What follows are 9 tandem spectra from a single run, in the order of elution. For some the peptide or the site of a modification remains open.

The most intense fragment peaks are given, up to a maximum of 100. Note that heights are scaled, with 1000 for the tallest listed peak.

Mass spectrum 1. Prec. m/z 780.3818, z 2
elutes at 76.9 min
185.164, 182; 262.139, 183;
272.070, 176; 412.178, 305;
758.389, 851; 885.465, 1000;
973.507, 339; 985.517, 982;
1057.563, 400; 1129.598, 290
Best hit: SDTQAATPAQDVLDK (confidence 0.60)
Precursor neutral mass: 1558.749 Da
Annotation:
y8: 885.465
y10: 1057.563
y2: 262.139

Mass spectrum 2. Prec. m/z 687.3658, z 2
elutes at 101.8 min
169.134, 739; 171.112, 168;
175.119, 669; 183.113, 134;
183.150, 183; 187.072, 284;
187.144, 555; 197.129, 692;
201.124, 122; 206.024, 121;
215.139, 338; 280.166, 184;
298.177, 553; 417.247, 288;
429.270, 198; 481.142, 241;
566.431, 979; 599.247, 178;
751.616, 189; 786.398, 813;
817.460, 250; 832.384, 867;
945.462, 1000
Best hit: ITTLIENGDLER (confidence 0.90)
Mods: none | Theoretical neutral mass: 1372.7198 Da | Explained intensity: 53% | Precursor neutral mass: 1372.717 Da | Stretches of unproven order: I1-T2, T3-L4, E6-D9, L10-E11
Annotation:
y8: 945.462
y7: 832.384
b2-H2O: 197.129
y1: 175.119
a2: 187.144
b3-H2O: 298.177
b2: 215.139
y3: 417.247
b4: 429.270

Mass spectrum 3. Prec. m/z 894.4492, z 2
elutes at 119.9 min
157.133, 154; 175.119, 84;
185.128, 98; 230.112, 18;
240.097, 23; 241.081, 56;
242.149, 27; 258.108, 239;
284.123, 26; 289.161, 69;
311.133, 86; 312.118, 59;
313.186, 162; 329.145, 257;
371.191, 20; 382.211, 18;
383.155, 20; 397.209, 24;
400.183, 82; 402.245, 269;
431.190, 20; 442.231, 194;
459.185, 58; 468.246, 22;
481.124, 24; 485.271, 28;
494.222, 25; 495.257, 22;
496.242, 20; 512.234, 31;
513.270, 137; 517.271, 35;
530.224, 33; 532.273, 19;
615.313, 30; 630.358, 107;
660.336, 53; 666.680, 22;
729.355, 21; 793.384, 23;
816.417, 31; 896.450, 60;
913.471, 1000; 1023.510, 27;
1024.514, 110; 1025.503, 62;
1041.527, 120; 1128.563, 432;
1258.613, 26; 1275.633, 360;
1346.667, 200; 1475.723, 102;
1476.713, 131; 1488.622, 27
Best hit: AIQEAFSQPGELDINR (confidence 0.99)
Mods: none | Theoretical neutral mass: 1786.8850 Da | Explained intensity: 87% | Precursor neutral mass: 1786.884 Da | Stretches of unproven order: A1-I2, G10-E11
Annotation:
y8: 913.471
y10: 1128.563
y11: 1275.633
y3: 402.245
int. QEA: 329.145
int. QE: 258.108
y12: 1346.667
b4: 442.231
b3: 313.186
a2: 157.133
b5: 513.270
y9: 1041.527
y9-NH3: 1024.514
y5: 630.358
y13: 1475.723
b2: 185.128
int. QEA-H2O: 311.133
y1: 175.119
y2: 289.161
y8-NH3: 896.450
b6: 660.336
y4: 517.271
y7: 816.417
int. PGELD: 512.234
a5: 485.271
int. IQ: 242.149
y9-H2O: 1023.510
int. PGE: 284.123
y11-NH3: 1258.613
int. PGEL: 397.209
y14-H2O²⁺: 793.384
int. QE-H2O: 240.097
b5-H2O: 495.257
b7-H2O: 729.355
int. IQE: 371.191
b5-NH3: 496.242
int. QE-CO: 230.112

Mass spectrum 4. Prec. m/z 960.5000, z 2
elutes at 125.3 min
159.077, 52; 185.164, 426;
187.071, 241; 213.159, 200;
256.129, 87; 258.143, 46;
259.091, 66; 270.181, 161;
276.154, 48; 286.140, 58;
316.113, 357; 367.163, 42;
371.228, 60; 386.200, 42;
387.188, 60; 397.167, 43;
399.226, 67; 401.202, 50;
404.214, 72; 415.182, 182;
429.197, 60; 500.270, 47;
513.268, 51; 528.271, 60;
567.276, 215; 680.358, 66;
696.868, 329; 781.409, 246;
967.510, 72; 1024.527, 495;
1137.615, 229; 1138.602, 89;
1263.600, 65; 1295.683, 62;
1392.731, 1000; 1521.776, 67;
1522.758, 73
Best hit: LVGEEPGTLGSVTLYQEK (confidence 0.99)
Mods: none | Theoretical neutral mass: 1918.9888 Da | Explained intensity: 92% | Precursor neutral mass: 1918.985 Da | Stretches of unproven order: L1-V2, G7-T8, S11-V12, E17-K18
Annotation:
y13: 1392.731
y9: 1024.527
a2: 185.164
int. GEE: 316.113
y13²⁺: 696.868
y6: 781.409
int. GE: 187.071
y10: 1137.615
y4: 567.276
b2: 213.159
int. VGEE: 415.182
b3: 270.181
int. PGT: 256.129
y3: 404.214
y8: 967.510
y14: 1521.776
b4: 399.226
y5: 680.358
int. EE: 259.091
y12: 1295.683
b5: 528.271
a4: 371.228
y3-NH3: 387.188
int. VGE: 286.140
int. GT: 159.077
int. PGTLGS: 513.268
y2: 276.154
a5: 500.270
y2-H2O: 258.143
y3-H2O: 386.200

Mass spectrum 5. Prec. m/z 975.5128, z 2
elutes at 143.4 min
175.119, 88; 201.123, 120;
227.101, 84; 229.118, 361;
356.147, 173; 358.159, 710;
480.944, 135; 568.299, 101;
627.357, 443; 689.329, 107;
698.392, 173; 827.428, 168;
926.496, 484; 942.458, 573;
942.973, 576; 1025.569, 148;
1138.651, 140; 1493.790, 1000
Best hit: VEEVPEELVVEAPANIGR (confidence 0.99)
Mods: none | Theoretical neutral mass: 1949.0106 Da | Explained intensity: 72% | Precursor neutral mass: 1949.011 Da | Stretches of unproven order: V1-E2, P5-E7, P13-G17
Annotation:
y14: 1493.790
b3: 358.159
y9: 926.496
y6: 627.357
b2: 229.118
y7: 698.392
y8: 827.428
y10: 1025.569
y11: 1138.651
a2: 201.123
int. PEELV: 568.299
y1: 175.119
int. PE: 227.101

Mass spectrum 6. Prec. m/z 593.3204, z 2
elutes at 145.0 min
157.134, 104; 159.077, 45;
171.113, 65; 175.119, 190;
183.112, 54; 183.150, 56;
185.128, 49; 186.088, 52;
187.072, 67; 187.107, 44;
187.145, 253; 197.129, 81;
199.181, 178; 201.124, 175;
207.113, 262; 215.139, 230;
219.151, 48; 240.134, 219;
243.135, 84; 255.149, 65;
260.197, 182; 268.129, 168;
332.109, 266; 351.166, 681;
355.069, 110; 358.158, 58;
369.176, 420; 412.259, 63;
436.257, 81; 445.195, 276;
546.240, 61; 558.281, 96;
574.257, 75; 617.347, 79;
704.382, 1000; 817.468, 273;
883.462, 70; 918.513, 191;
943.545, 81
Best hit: [Gln->pyro-Glu]-QGVTLSDELLK (confidence 0.99)
Mods: cyclisation to pyroglutamate on the N-terminus | Theoretical neutral mass: 1184.6289 Da | Explained intensity: 72% | Precursor neutral mass: 1184.626 Da | Stretches of unproven order: Q1-V3, D7-L9, L10-K11
Annotation:
y6: 704.382
b4-H2O: 351.166
b4: 369.176
int. LSDE: 445.195
y7: 817.468
int. SDE: 332.109
int. TL-CO: 187.145
int. TL: 215.139
a3: 240.134
y8: 918.513
y2: 260.197
int. VT: 201.124
b3: 268.129
int. EL: 243.135
int. TL-H2O: 197.129
y5: 617.347
int. DEL: 358.158
int. VT-H2O: 183.112

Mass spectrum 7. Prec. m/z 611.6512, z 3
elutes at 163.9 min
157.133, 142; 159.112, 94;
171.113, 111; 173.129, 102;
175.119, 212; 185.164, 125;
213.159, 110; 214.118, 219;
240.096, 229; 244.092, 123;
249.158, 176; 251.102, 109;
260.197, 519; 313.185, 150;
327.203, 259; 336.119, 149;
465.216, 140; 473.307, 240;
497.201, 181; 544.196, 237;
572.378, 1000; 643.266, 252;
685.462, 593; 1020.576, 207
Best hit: DDQQGVVAGDYIVNVLK (confidence 0.90)
Mods: none | Theoretical neutral mass: 1831.9316 Da | Explained intensity: 76% | Precursor neutral mass: 1831.932 Da | Stretches of unproven order: D1-G5, V7-A8, G9-Y11, N14-V15, L16-K17
Annotation:
y5: 572.378
y6: 685.462
y2: 260.197
int. IVN: 327.203
b6: 643.266
y4: 473.307
b5: 544.196
int. VN: 214.118
y9: 1020.576
int. VNV: 313.185
int. GDY: 336.119
int. IV-CO: 185.164
int. DQ: 244.092
int. VA: 171.113
int. IV: 213.159

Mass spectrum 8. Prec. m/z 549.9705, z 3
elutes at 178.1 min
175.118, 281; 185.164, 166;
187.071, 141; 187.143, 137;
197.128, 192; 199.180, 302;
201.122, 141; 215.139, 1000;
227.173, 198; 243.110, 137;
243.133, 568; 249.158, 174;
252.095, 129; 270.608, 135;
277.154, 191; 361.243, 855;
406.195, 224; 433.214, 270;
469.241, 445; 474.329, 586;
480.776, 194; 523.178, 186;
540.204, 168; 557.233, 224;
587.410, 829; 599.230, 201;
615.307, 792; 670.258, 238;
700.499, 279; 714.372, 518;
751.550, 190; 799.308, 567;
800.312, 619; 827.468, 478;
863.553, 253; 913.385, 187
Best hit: AGGENQVEYLIITLK (confidence 0.90)
Mods: none | Theoretical neutral mass: 1646.8879 Da | Explained intensity: 28% | Precursor neutral mass: 1646.890 Da | Stretches of unproven order: A1-Q6, V7-E8, T13-K15
Annotation:
y3: 361.243
y5: 587.410
y4: 474.329
y6: 700.499
y7: 863.553
int. EYL: 406.195
b6: 557.233
b6-NH3: 540.204

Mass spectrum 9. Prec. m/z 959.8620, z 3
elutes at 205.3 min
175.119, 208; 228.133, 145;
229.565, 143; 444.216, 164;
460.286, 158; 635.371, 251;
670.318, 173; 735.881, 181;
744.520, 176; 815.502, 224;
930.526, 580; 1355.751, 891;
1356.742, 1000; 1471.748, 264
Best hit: AVGDTMIISPPLVIDPSQIDELITLAR (confidence 0.90)
Mods: none | Theoretical neutral mass: 2876.5569 Da | Explained intensity: 60% | Precursor neutral mass: 2876.564 Da | Stretches of unproven order: A1-G3, D4-T5, M6-I14, P16-I19, E21-I23, T24-A26
Annotation:
y12: 1355.751
y8: 930.526
y7: 815.502
y1: 175.119
y13²⁺: 735.881
b7-H2O: 670.318
b5: 444.216
y4: 460.286
b3: 228.133

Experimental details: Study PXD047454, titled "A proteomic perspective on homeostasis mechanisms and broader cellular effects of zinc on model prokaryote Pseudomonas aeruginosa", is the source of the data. The sample was prepared from Pseudomonas aeruginosa PAO1. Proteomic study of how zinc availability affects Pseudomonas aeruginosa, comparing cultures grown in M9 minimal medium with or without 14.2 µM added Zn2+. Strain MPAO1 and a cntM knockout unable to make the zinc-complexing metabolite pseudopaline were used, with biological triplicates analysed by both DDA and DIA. Recorded for this sample: material: cells; medium: M9 minimal medium; time: 16 h (mid-log phase). Digestion: trypsin. Instrument for these spectra: Q Exactive.